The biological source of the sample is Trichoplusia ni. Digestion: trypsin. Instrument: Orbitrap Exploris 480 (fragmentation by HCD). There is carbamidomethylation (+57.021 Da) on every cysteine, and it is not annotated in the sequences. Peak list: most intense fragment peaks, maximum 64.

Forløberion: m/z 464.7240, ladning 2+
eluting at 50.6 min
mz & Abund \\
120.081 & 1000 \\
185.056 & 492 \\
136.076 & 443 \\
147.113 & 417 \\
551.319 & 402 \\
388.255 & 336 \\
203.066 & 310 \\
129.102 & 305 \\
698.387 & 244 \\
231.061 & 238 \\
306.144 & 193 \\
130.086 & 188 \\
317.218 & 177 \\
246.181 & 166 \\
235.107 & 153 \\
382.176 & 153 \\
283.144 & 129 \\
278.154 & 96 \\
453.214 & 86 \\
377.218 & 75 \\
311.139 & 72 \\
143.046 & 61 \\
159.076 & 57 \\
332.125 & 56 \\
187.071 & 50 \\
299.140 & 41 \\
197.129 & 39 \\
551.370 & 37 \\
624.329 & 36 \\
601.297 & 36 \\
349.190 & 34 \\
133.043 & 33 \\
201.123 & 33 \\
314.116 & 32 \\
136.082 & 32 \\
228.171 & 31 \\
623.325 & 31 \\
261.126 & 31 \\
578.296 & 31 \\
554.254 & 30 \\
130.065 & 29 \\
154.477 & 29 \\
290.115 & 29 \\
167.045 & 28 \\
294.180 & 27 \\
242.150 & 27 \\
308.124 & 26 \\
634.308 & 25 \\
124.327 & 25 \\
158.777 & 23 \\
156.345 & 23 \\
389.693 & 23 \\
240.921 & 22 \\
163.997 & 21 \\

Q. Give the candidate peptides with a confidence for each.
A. DDFYAAVK (high)

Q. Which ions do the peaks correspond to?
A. 147.11: y(1), 246.18: y(2), 317.22: y(3), 388.26: y(4), 551.32: y(5), 698.39: y(6), 231.06: b(2), 129.10: y(1)-H2O, 130.09: y(1)-NH3, 228.17: y(2)-H2O, 203.07: a(2), 235.11: internal YA, 242.15: internal AAV, 283.14: internal FY-CO, 306.14: internal YAA, 311.14: internal FY, 382.18: internal FYA, 453.21: internal FYAA, 120.08: immonium F, 136.08: immonium Y

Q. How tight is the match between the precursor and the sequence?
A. The error is -0.4 ppm relative to the theoretical m/z of 464.7242.

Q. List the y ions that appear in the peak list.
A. y1, y2, y3, y4, y5 and y6.

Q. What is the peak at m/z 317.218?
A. The peak at m/z 317.218 belongs to y(3), i.e. the last 3 residues (AVK), charge 1+.

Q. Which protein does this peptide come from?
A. GATOR complex protein MIOS isoform X1 (LOC113501837, A0A7E5WET2), residues 402 to 409.